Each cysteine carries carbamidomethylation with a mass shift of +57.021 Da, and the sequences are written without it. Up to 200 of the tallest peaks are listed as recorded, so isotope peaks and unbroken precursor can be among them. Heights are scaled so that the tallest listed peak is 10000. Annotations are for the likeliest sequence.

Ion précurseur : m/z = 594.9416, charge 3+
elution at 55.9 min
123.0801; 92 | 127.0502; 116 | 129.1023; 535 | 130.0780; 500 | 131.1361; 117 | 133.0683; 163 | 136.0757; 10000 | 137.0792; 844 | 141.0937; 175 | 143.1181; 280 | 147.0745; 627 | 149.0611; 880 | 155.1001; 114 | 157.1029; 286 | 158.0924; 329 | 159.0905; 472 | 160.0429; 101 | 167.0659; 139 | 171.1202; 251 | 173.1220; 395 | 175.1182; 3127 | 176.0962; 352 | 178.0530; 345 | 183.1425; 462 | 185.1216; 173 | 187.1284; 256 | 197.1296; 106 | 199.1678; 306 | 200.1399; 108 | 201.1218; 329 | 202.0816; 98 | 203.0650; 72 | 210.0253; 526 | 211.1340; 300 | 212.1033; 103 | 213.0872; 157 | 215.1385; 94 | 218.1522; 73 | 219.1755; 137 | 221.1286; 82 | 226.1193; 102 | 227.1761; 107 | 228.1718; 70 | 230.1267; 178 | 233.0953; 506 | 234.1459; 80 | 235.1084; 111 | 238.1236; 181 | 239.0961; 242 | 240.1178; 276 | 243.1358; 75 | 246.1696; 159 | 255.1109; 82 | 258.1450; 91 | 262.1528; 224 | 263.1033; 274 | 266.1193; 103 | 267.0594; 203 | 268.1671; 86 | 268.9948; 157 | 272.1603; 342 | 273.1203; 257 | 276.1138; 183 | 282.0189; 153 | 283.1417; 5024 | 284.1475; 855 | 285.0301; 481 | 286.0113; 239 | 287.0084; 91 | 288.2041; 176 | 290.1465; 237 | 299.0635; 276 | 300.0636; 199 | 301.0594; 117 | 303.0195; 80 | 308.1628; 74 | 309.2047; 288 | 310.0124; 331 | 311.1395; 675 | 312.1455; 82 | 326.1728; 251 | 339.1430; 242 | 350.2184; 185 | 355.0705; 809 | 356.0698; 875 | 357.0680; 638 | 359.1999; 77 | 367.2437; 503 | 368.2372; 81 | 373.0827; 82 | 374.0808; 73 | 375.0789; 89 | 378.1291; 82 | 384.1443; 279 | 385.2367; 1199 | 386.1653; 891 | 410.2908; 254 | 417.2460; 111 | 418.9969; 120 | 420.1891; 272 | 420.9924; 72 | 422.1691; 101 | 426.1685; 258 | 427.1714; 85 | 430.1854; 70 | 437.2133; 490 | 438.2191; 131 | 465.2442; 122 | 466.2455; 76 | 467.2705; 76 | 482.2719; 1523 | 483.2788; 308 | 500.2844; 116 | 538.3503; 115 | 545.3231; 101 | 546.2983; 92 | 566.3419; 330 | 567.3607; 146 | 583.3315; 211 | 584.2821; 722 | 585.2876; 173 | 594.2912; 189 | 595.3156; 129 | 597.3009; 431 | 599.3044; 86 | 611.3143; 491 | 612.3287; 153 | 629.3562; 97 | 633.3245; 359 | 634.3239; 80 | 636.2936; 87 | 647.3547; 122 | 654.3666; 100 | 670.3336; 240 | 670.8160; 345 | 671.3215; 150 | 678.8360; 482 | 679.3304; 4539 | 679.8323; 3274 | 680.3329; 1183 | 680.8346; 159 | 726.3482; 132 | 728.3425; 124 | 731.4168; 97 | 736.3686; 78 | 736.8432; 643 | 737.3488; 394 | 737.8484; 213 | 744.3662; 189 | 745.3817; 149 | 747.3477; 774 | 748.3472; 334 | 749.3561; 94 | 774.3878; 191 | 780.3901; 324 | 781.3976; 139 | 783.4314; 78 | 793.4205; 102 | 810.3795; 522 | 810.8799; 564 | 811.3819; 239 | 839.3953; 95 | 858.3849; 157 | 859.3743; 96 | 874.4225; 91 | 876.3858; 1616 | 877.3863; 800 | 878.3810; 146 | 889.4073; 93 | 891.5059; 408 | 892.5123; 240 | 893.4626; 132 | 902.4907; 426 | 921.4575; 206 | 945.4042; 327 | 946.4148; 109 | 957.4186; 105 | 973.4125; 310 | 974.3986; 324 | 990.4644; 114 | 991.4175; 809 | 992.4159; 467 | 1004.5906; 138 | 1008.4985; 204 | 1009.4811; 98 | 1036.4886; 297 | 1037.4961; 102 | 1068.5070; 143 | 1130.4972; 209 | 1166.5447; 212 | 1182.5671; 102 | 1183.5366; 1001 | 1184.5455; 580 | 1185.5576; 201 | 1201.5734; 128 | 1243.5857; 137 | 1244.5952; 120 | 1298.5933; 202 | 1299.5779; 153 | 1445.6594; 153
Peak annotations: 175.1182 [y1 +R] | 290.1465 [y2 +D] | 437.2133 [y3 +F] | 584.2821 [y4 +F] | 747.3477 [y5 +Y] | 876.3858 [y6 +E] | 991.4175 [y7 +N[+0.9840]] | 679.3304 [y10++ +PLR] | 736.8432 [y11++ +D] | 810.3795 [y12++ +F] | 311.1395 [b2 +YF] | 426.1685 [b3 +D] | 636.2936 [b5 +PL] | 1036.4886 [b8 +RN[+0.9840]E] | 158.0924 [y1-NH3] | 273.1203 [y2-NH3] | 420.1891 [y3-NH3] | 858.3849 [y6-H2O] | 859.3743 [y6-NH3] | 430.1854 [y6-NH3++] | 973.4125 [y7-H2O] | 974.3986 [y7-NH3] | 1130.4972 [y8-NH3] | 1243.5857 [y9-NH3] | 670.3336 [y10-H2O++] | 670.8160 [y10-NH3++] | 728.3425 [y11-NH3++] | 774.3878 [b6-H2O] | 889.4073 [b7-H2O] | 283.1417 [a2] | 213.0872 [int DP] | 235.1084 [int FD-CO] | 263.1033 [int FD] | 326.1728 [int DPL] | 367.2437 [int PLR] | 482.2719 [int DPLR] | 611.3143 [int PLRN[+0.9840]E] | 136.0757 [Y immonium] | 137.0792 [Y immonium iso1] | 284.1475 [a2 iso1] | 312.1455 [b2 iso1] | 427.1714 [b3 iso1] | 438.2191 [y3 iso1] | 483.2788 [int DPLR iso1] | 585.2876 [y4 iso1] | 671.3215 [y10-NH3++ iso1] | 679.8323 [y10++ iso1] | 680.3329 [y10++ iso2] | 680.8346 [y10++ iso3] | 737.3488 [y11++ iso1] | 737.8484 [y11++ iso2] | 748.3472 [y5 iso1] | 749.3561 [y5 iso2] | 810.8799 [y12++ iso1] | 811.3819 [y12++ iso2] | 877.3863 [y6 iso1] | 992.4159 [y7 iso1] | 1037.4961 [b8 iso1] | 1244.5952 [y9-NH3 iso1]
Sequence: YFDPLRN[+0.9840]EYFFDR
Estimated confidence: 0.99
Mods: deamidation on N7 | Cleavages seen: 11 of 12 | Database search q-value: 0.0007 | Observed mass: 1781.803 Da | Residues whose order the peaks leave open: P4-L5

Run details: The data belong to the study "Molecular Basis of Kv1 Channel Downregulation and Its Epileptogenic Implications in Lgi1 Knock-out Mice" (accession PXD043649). The sample analysed here came from Mus musculus. The protease used was trypsin. What were the spectra measured on? Q Exactive.